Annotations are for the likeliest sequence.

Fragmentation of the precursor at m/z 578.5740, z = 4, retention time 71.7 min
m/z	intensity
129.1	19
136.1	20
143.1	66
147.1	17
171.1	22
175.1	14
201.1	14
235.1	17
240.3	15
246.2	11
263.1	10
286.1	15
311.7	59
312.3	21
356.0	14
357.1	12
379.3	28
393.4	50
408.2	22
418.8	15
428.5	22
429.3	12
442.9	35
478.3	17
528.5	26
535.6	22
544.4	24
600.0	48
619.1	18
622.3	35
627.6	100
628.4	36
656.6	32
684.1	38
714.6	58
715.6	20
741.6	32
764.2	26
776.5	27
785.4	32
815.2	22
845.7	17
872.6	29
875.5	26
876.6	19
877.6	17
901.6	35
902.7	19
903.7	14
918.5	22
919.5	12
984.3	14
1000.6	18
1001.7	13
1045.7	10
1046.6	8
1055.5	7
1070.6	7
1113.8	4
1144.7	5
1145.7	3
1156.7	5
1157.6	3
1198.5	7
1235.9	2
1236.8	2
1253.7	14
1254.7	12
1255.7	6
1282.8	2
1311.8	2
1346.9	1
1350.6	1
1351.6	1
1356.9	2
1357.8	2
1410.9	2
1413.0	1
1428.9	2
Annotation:
- y1-H2O, 129.1
- imm. Y, 136.1
- y1, 147.1
- y2, 246.2
- b6++, 311.7
- b7++, 393.4
- b4, 408.2
- b8++, 442.9
- b9++, 478.3
- b10++, 535.6
- b11++, 600.0
- b6, 622.3
- b12++ or b18+++, 656.6
- y13++, 714.6
- y14++, 764.2
- b7, 785.4
- y15++, 845.7
- y8, 901.6
- y8 iso1, 902.7
- b18++, 984.3
- y9, 1000.6
- y9 iso1, 1001.7
- b10, 1070.6
- y10, 1113.8
- b11, 1198.5
- y12, 1356.9
- y12 iso1, 1357.8
Rank 1: GGRHVDYVADQIVTKLVDVVK
Probability correct: 99%
Modified residues: none
Molecular formula: C103H171N29O31
Cleavages seen: 12 of 20
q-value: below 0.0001
Protein match: DNA topoisomerase 2-alpha (TOP2A, P11388)
Position in protein: 322-342
Organism: Homo sapiens
Measured neutral mass: 2310.267 Da

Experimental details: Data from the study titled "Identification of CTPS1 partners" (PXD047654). The sample was sourced from Homo sapiens. Experimental condition: strain: HEK293T; material: cells; extract: GFP-Trap immunoprecipitate, on-bead tryptic digest. Cleaved with trypsin. Which instrument and fragmentation? Orbitrap Fusion and HCD. Fragment tolerance: 0.5 m/z.